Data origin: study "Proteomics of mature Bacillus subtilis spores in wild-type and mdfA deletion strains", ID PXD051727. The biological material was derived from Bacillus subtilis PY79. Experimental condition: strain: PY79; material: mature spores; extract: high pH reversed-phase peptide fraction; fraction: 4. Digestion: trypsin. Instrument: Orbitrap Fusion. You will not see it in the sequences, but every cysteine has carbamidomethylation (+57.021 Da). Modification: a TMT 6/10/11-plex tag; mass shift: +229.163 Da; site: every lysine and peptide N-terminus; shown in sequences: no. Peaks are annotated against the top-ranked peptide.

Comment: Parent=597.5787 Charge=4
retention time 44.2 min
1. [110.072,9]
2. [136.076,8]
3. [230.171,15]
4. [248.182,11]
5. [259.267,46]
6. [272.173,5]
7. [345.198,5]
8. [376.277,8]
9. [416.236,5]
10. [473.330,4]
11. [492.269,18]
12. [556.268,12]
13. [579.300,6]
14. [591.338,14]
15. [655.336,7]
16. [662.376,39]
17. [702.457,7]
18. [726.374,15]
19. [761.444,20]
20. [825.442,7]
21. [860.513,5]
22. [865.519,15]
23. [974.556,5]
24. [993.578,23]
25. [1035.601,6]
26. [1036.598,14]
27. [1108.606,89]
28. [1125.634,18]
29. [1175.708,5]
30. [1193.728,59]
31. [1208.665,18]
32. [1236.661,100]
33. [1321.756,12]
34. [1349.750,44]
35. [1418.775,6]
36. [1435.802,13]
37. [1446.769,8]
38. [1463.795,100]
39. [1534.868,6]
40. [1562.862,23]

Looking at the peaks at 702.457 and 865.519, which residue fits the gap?
Observed 163.062, residue mass 163.063, matched to tyrosine (Y).

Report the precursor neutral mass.
2386.286 Da, i.e. (m/z − 1.00728) × 4.

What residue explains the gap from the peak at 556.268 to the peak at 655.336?
The residue matching the gap of 99.068 is valine (V), residue mass 99.068.

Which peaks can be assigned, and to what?
y2+ +PR at 272.173 | y4+ +HM[+15.9949] at 556.268 | y5+ +V at 655.336 | y6+ +A at 726.374 | y7+ +V at 825.442 | b1+ +D at 345.198 | b2+ +K at 702.457 | b3+ +Y at 865.519 | b4+ +Q at 993.578 | b5+ +D at 1108.606 | b6+ +Q at 1236.661 | b7+ +L at 1349.750 | b8+ +N at 1463.795 | b9+ +V at 1562.862 | y4-CH4SO+ at 492.269 | y5-CH4SO+ at 591.338 | y6-CH4SO+ at 662.376 | y7-CH4SO+ at 761.444 | y8-CH4SO+ at 860.513 | y9-CH4SO+ at 974.556 | b8-NH3+ at 1446.769 | a6+ at 1208.665 | a7+ at 1321.756 | a8+ at 1435.802 | a9+ at 1534.868 | imm H at 110.072 | imm Y at 136.076 | whole tag at 230.171

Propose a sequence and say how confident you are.
DKYQDQLNVVAVHM[+15.9949]PR
P(correct): 0.99

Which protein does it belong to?
Thiol-disulfide oxidoreductase YkuV (ykuV, O31699), residues 56 to 71.

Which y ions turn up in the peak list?
y2, y4, y5, y6 and y7.